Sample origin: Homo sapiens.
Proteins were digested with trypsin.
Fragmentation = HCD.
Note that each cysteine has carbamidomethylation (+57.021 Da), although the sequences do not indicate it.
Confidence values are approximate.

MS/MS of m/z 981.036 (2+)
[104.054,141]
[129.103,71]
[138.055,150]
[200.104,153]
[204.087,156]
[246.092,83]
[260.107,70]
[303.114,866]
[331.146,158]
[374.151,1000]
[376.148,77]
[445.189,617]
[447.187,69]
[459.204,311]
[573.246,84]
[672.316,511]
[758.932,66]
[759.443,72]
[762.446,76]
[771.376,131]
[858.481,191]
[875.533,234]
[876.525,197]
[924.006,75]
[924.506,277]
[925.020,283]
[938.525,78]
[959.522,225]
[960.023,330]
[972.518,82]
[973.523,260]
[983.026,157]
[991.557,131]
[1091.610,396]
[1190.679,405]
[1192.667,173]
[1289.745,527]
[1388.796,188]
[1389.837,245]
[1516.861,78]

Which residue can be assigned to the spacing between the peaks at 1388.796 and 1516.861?
The gap comes to 128.065. The residue that fits is glutamine (Q), residue mass 128.059.

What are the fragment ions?
y7 762.446, y8 +L 875.533, y10 +TD 1091.610, y11 +V 1190.679, y12 +V 1289.745, y13 +V 1388.796, y14 +Q 1516.861, y14^2 758.932, y17^2 +GAA 858.481, y18^2 +M 924.006, b2 +[+43.0058]-AM 246.092, b3 +G 303.114, b4 +A 374.151, b5 +A 445.189, b6 +Q 573.246, b7 +V 672.316, b8 +V 771.376, y1-18 129.103, y9-17 973.523, precursor-17^2 972.518, int AQ 200.104, int MGA 260.107, int MGAA 331.146, imm. M 104.054

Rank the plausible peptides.
[+43.0058]-AMGAAQVVVTDLSATRLSK (near certain, 99%)

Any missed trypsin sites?
1, C-terminal to R16.

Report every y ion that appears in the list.
y7, y8, y10, y11, y12, y13, y14, y17 and y18.